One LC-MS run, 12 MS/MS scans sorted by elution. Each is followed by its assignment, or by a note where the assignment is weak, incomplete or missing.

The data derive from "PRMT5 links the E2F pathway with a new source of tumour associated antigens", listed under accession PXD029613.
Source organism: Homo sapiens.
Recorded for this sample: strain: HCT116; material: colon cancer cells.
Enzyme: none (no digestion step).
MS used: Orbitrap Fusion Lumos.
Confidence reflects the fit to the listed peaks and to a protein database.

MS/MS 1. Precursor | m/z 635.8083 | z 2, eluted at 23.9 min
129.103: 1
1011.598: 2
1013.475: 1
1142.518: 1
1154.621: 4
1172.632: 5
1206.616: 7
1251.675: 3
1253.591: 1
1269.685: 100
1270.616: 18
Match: KEEDFKRM(+15.99)TA
Est. probability: 60%
Peak labels:
| m/z | ion |
|---|---|
| 1013.475 | y8 |
| 1142.518 | y9 |
| 1270.616 | precursor |

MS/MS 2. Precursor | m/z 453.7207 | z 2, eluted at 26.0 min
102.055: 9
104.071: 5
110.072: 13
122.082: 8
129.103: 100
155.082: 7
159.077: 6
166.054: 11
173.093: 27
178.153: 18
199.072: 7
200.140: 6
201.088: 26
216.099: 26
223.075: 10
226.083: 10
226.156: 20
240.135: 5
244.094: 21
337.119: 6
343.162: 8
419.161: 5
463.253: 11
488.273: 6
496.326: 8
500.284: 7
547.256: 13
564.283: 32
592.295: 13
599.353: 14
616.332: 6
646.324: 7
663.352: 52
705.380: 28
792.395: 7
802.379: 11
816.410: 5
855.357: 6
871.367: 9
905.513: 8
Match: NEVKVNGM(+15.99)
Est. probability: 99%
Modified residues: oxidation on M8 | Matched intensity: 41% | Protein match: DNA repair protein REV1 (REV1, Q9UBZ9) | Stretches of unproven order: K4-V5
Peak labels:
| m/z | ion |
|---|---|
| 102.055 | immonium E |
| 159.077 | y2-CH4SO |
| 166.054 | y1 |
| 216.099 | a2 |
| 223.075 | y2 |
| 226.083 | b2-H2O |
| 244.094 | b2 |
| 337.119 | y3 |
| 343.162 | b3 |
| 419.161 | y4-NH3 |
| 500.284 | y5-CH4SO |
| 547.256 | y5-NH3 |
| 564.283 | y5 |
| 599.353 | y6-CH4SO |
| 646.324 | y6-NH3 |
| 663.352 | y6 |
| 792.395 | y7 |
Probably co-isolated: AELEKSSAA/2 at m/z 453.23, with b2 201.088, y5 463.253, y6 592.295, y7 705.380, b8 816.410

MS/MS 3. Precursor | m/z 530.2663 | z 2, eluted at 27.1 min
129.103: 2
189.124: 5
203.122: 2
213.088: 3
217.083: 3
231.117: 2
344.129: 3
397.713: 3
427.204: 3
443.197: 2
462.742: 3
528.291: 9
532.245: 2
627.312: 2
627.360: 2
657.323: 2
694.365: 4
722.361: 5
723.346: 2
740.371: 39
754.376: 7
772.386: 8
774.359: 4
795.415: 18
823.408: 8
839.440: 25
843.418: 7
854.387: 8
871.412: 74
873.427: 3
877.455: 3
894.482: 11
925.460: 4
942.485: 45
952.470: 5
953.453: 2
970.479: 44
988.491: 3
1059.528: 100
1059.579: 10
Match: REKNPDMVA
Est. probability: 99%
Modified residues: none | Matched intensity: 74% | Protein match: Eukaryotic translation initiation factor 2 subunit 2 (EIF2S2, P20042) | Stretches of unproven order: R1-N4, P5-D6
Peak labels:
| m/z | ion |
|---|---|
| 189.124 | y2 |
| 203.122 | internal MV-CO |
| 213.088 | internal PD |
| 231.117 | internal MV |
| 344.129 | internal PDM |
| 427.204 | b7-H2O²⁺ |
| 443.197 | internal PDMV |
| 528.291 | b4 |
| 532.245 | y5 |
| 722.361 | b6-H2O |
| 723.346 | b6-NH3 |
| 740.371 | b6 |
| 843.418 | a7 |
| 854.387 | b7-NH3 |
| 871.412 | b7 |
| 942.485 | a8 |
| 952.470 | b8-H2O |
| 953.453 | b8-NH3 |
| 970.479 | b8 |
| 1059.528 | precursor |

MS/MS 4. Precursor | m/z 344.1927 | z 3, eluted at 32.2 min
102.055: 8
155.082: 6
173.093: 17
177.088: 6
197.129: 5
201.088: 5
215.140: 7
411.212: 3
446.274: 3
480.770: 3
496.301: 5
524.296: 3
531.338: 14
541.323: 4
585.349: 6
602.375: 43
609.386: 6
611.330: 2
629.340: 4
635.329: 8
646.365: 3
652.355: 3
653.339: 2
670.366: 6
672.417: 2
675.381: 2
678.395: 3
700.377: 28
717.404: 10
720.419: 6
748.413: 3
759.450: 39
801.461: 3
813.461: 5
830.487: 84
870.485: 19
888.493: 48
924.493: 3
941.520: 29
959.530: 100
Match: AEIDRRISA
Est. probability: 99%
Modified residues: none | Matched intensity: 63% | Protein match: MAP3K12-binding inhibitory protein 1 (MBIP, Q9NS73) | Stretches of unproven order: R6-I7
Peak labels:
| m/z | ion |
|---|---|
| 102.055 | immonium E |
| 173.093 | a2 |
| 177.088 | y2 |
| 201.088 | b2 |
| 446.274 | y4 |
| 541.323 | internal IDRR |
| 585.349 | y5-NH3 |
| 602.375 | y5 |
| 700.377 | y6-NH3 |
| 717.404 | y6 |
| 813.461 | y7-NH3 |
| 830.487 | y7 |
| 924.493 | b8-NH3 |
| 941.520 | b8 |
| 959.530 | y8 |

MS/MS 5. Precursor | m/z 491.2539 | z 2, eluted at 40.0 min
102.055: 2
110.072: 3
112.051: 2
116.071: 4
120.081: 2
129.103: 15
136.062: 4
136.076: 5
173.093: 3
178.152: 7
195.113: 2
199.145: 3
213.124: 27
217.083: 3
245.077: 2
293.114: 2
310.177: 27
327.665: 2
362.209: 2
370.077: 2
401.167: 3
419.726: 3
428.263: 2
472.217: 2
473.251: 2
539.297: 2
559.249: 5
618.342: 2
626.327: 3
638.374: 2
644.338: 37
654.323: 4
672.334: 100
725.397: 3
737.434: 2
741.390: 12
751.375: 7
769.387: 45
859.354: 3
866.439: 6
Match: DEARSLPPP
Est. probability: 99%
Modified residues: none | Matched intensity: 80% | Stretches of unproven order: D1-E2, A3-R4
Peak labels:
| m/z | ion |
|---|---|
| 102.055 | immonium E |
| 116.071 | y1 |
| 195.113 | y2-H2O |
| 213.124 | y2 |
| 217.083 | a2 |
| 245.077 | b2 |
| 310.177 | y3 |
| 327.665 | b6-H2O²⁺ |
| 428.263 | internal ARSL |
| 472.217 | b4 |
| 559.249 | b5 |
| 644.338 | a6 |
| 654.323 | b6-H2O |
| 672.334 | b6 |
| 737.434 | y7 |
| 741.390 | a7 |
| 751.375 | b7-H2O |
| 769.387 | b7 |
| 866.439 | b8 |

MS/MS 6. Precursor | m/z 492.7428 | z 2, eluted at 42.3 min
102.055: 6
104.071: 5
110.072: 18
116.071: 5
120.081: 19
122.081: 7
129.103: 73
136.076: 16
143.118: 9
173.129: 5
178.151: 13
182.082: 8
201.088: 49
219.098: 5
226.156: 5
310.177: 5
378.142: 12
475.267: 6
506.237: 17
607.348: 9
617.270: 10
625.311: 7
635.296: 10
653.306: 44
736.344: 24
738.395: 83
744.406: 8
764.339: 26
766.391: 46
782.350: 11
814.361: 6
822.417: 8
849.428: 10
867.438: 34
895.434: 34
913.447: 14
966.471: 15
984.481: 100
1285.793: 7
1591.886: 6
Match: (-17.03)-QEHKFIEA
Est. probability: 99%
Modified residues: cyclisation to pyroglutamate on the N-terminus | Matched intensity: 63% | Stretches of unproven order: Q1-E2
Peak labels:
| m/z | ion |
|---|---|
| 102.055 | immonium E |
| 110.072 | immonium H |
| 120.081 | immonium F |
| 201.088 | y2-H2O |
| 219.098 | y2 |
| 378.142 | b3 |
| 506.237 | b4 |
| 607.348 | y5 |
| 625.311 | a5 |
| 635.296 | b5-H2O |
| 653.306 | b5 |
| 738.395 | a6 |
| 744.406 | y6 |
| 766.391 | b6 |
| 867.438 | a7 |
| 895.434 | b7 |
| 984.481 | precursor |

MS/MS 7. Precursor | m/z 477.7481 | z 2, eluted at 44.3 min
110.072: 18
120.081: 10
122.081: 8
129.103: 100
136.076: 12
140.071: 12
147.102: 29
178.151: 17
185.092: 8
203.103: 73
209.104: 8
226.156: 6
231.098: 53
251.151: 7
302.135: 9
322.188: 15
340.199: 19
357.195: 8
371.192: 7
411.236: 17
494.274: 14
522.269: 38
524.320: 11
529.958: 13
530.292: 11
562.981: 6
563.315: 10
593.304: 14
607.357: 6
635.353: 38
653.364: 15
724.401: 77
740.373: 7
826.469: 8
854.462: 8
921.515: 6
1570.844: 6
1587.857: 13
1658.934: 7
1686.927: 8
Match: TEAEIAHIA
Est. probability: 99%
Modified residues: none | Matched intensity: 48% | Protein match: Flotillin-1 (FLOT1, O75955) | Stretches of unproven order: T1-E2, H7-A9
Peak labels:
| m/z | ion |
|---|---|
| 110.072 | immonium H |
| 203.103 | a2 |
| 209.104 | internal AH |
| 231.098 | b2 |
| 251.151 | internal HI |
| 302.135 | b3 |
| 322.188 | y3-H2O |
| 340.199 | y3 |
| 411.236 | y4 |
| 524.320 | y5 |
| 635.353 | y6-H2O |
| 653.364 | y6 |
| 724.401 | y7 |

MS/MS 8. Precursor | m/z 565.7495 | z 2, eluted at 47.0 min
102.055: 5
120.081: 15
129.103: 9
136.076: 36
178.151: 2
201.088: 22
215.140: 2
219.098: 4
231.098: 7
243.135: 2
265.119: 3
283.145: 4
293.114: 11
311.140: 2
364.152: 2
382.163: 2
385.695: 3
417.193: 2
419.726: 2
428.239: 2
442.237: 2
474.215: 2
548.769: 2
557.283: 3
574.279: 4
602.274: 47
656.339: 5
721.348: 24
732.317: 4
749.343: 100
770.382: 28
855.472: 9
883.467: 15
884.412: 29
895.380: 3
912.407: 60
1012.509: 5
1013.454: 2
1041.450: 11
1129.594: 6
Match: REMGQFYEA
Est. probability: 99%
Modified residues: none | Matched intensity: 79% | Protein match: Up-regulator of cell proliferation (URGCP, Q8TCY9) | Stretches of unproven order: R1-M3
Peak labels:
| m/z | ion |
|---|---|
| 102.055 | immonium E |
| 120.081 | immonium F |
| 136.076 | immonium Y |
| 201.088 | y2-H2O |
| 219.098 | y2 |
| 265.119 | internal YE-CO |
| 283.145 | internal FY-CO |
| 293.114 | internal YE |
| 311.140 | internal FY |
| 364.152 | y3-H2O |
| 382.163 | y3 |
| 417.193 | b3 |
| 474.215 | b4 |
| 574.279 | a5 |
| 602.274 | b5 |
| 721.348 | a6 |
| 732.317 | b6-NH3 |
| 749.343 | b6 |
| 884.412 | a7 |
| 895.380 | b7-NH3 |
| 912.407 | b7 |
| 1013.454 | a8 |
| 1041.450 | b8 |

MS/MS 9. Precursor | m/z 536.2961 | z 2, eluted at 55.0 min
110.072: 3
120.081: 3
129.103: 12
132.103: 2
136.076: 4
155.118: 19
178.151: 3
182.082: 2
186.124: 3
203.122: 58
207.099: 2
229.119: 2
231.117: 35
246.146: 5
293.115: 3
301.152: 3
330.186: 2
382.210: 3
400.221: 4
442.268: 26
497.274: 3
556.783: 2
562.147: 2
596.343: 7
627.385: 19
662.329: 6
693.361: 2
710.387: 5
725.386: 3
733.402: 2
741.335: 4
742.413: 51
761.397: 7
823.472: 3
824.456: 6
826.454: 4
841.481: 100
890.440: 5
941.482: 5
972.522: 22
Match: VMVDGKPVNL
Est. probability: 99%
Modified residues: none | Matched intensity: 77% | Stretches of unproven order: G5-K6, P7-V8
Peak labels:
| m/z | ion |
|---|---|
| 132.103 | y1 |
| 186.124 | internal GK |
| 203.122 | a2 |
| 229.119 | y2-NH3 |
| 231.117 | b2 |
| 246.146 | y2 |
| 301.152 | internal DGK |
| 330.186 | b3 |
| 400.221 | internal VDGK |
| 442.268 | y4 |
| 627.385 | y6 |
| 725.386 | y7-NH3 |
| 742.413 | y7 |
| 823.472 | y8-H2O |
| 824.456 | y8-NH3 |
| 826.454 | b8 |
| 841.481 | y8 |
| 972.522 | y9 |

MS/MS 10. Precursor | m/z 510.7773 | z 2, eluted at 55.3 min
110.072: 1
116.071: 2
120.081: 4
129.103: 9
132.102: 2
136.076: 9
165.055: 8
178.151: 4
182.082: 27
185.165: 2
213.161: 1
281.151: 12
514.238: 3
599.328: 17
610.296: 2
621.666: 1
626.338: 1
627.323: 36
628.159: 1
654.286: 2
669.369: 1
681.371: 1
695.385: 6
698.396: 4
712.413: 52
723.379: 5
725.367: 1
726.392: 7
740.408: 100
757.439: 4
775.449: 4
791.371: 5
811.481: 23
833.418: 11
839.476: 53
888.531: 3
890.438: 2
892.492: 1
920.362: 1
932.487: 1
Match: GADRNLLVY
Est. probability: 99%
Modified residues: none | Matched intensity: 79% | Protein match: Zinc finger protein 430 (ZNF430, Q9H8G1) | Stretches of unproven order: G1-A2, D3-N5
Peak labels:
| m/z | ion |
|---|---|
| 136.076 | immonium Y |
| 182.082 | y1 |
| 185.165 | internal LV-CO |
| 213.161 | internal LV |
| 281.151 | y2 |
| 514.238 | b5 |
| 599.328 | a6 |
| 610.296 | b6-NH3 |
| 627.323 | b6 |
| 712.413 | a7 |
| 723.379 | b7-NH3 |
| 740.408 | b7 |
| 811.481 | a8 |
| 839.476 | b8 |
| 892.492 | y7 |

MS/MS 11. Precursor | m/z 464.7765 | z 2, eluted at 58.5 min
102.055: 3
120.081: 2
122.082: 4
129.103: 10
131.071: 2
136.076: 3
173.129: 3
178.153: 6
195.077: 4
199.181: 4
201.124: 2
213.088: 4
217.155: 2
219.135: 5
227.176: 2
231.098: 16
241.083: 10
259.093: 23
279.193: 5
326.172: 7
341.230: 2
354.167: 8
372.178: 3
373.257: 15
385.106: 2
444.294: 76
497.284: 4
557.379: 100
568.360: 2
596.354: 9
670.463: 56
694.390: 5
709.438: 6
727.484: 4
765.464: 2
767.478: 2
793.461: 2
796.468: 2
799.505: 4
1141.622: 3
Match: EEILARVV
Est. probability: 99%
Modified residues: none | Matched intensity: 79% | Protein match: Calpain-2 catalytic subunit (CAPN2, P17655) | Stretches of unproven order: none
Peak labels:
| m/z | ion |
|---|---|
| 102.055 | a1 |
| 199.181 | internal IL-CO |
| 217.155 | y2 |
| 227.176 | internal IL |
| 231.098 | a2 |
| 241.083 | b2-H2O |
| 259.093 | b2 |
| 279.193 | y5²⁺ |
| 341.230 | internal LAR |
| 354.167 | b3-H2O |
| 372.178 | b3 |
| 373.257 | y3 |
| 444.294 | y4 |
| 557.379 | y5 |
| 670.463 | y6 |
| 694.390 | b6-H2O |
| 793.461 | b7-H2O |
| 799.505 | y7 |

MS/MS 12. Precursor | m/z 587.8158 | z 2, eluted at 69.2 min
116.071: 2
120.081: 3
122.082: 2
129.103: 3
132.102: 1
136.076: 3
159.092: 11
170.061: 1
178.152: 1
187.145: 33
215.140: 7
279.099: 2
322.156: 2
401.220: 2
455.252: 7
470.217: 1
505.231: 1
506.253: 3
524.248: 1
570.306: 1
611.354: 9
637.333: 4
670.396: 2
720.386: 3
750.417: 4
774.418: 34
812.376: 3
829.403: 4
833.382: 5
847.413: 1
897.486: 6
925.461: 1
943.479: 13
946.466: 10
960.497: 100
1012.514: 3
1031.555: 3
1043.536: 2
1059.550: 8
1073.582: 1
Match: TLWYRPPEL
Est. probability: 99%
Modified residues: none | Matched intensity: 75% | Stretches of unproven order: P6-E8
Peak labels:
| m/z | ion |
|---|---|
| 132.102 | y1 |
| 136.076 | immonium Y |
| 159.092 | immonium W |
| 187.145 | a2 |
| 215.140 | b2 |
| 401.220 | b3 |
| 455.252 | y4 |
| 506.253 | internal WYR |
| 611.354 | y5 |
| 720.386 | b5 |
| 774.418 | y6 |
| 943.479 | y7-NH3 |
| 960.497 | y7 |
| 1043.536 | b8 |
| 1073.582 | y8 |